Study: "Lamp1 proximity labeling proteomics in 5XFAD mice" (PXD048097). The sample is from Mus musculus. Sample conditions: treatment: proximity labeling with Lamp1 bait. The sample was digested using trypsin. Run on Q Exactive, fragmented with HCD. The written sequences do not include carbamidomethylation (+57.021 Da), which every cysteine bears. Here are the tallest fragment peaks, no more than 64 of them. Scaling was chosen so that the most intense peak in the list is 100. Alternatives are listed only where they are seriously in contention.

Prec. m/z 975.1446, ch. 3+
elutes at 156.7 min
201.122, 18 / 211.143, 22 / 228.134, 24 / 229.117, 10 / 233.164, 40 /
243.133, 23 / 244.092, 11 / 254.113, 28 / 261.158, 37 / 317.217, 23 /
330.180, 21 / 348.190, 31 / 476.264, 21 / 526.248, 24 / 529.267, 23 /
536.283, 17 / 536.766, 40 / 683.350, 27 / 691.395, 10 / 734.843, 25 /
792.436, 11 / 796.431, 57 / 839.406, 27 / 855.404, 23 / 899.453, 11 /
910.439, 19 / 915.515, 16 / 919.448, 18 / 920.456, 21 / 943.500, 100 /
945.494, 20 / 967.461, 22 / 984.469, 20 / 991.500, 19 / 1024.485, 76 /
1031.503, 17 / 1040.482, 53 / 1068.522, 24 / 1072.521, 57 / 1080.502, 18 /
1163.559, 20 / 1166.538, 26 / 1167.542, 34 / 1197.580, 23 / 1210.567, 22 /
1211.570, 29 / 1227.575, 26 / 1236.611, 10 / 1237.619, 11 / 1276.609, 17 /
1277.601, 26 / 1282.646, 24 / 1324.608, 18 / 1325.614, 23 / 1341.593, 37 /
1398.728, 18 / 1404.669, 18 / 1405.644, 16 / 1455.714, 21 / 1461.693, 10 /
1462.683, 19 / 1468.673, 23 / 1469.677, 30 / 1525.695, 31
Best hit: HGDLLFLFPSSLAGPSSEM[Oxidation]ETSTSVGLK
How sure: probable, 90%
Mods: oxidation on M19 | Calculated monoisotopic mass: 2922.4321 Da | Share of listed intensity explained: 30% | Bond coverage: 11 of 27 | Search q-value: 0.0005 | Protein's organism: Mus musculus | Neutral mass: 2922.412 Da
Peak identities: 317.217 (y3); 526.248 (y10-NH3^2+); 536.283 (b5); 683.350 (b6); 691.395 (y7); 734.843 (y14^2+); 792.436 (y8); 796.431 (b7); 855.404 (y17^2+); 919.448 (b18-H2O^2+); 943.500 (b8); 1068.522 (y10); 1398.728 (b13); 1404.669 (y14-CH4SO); 1461.693 (y15-CH4SO); 1468.673 (y14); 1469.677 (y14 isotope); 1525.695 (y15)